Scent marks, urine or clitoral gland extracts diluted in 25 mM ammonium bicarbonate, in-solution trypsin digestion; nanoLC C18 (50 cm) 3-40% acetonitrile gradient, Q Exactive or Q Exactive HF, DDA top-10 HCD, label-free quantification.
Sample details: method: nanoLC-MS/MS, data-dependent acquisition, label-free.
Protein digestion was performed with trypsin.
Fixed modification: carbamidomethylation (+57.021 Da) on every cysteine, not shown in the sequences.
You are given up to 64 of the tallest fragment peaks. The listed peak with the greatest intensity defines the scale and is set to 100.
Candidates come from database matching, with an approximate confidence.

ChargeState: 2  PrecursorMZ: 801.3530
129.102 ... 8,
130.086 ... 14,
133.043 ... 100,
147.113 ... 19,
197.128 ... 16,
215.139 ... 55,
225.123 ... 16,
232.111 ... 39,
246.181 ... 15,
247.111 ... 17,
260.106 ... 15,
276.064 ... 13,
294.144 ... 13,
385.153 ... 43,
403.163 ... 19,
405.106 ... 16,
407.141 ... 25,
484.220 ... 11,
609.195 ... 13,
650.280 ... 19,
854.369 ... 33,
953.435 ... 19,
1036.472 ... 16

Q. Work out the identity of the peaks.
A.
133.043,imm(C(cam))
215.139,a2
385.153,b3-H2O
232.111,CV-CO internal
854.369,y7
407.141,CVM(+15.99) internal
953.435,y8
650.280,y5
403.163,b3
147.113,y1
247.111,VM(+15.99) internal
1036.472,y9-CH4SO
225.123,b2-H2O
405.106,CDE internal
260.106,CV internal
246.181,y2
130.086,y1-NH3
276.064,CD internal
484.220,b4-H2O
129.102,y1-H2O

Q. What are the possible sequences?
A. EICVM(+15.99)VGFCDEVK (prob. 99%)